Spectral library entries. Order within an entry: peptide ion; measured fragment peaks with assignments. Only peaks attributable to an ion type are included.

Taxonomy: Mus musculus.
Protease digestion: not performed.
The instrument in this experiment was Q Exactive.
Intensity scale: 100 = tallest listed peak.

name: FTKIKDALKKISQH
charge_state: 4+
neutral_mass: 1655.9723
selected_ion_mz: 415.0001
ions:
  101.070: 3  # immonium Q
  110.072: 21  # immonium H
  120.081: 100  # immonium F
  156.077: 23  # y1
  173.129: 3  # internal IS-CO
  201.124: 3  # internal IS
  212.141: 2  # internal TK-H2O
  221.128: 6  # a2
  230.150: 6  # internal TK
  242.187: 2  # internal KI
  249.123: 2  # b2
  343.236: 4  # internal TKI
  371.169: 6  # y3
  484.250: 7  # y4
  612.344: 11  # y5
  740.438: 7  # y6
  924.570: 7  # y8
  1039.598: 6  # y9
  1167.691: 7  # y10
  1280.771: 13  # y11
  1391.849: 5  # y12-NH3
  1408.868: 14  # y12
  1509.904: 41  # y13
How sure: 99%

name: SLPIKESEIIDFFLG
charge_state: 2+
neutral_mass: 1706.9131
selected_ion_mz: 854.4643
ions:
  120.081: 100  # immonium F
  173.128: 23  # a2
  189.123: 13  # y2
  201.123: 18  # b2
  298.175: 4  # b3
  330.164: 7  # internal SEI
  336.190: 4  # y3
  339.238: 4  # internal PIK
  376.185: 3  # internal IDF
  410.169: 9  # internal DFF
  523.253: 5  # internal IDFF
  668.397: 3  # b6
  684.352: 5  # internal PIKESE
  884.466: 9  # b8
  997.555: 19  # b9
  1110.642: 5  # b10
  1225.662: 54  # b11
  1372.727: 13  # b12
  1507.782: 3  # y13
  1519.796: 3  # b13
How sure: 98%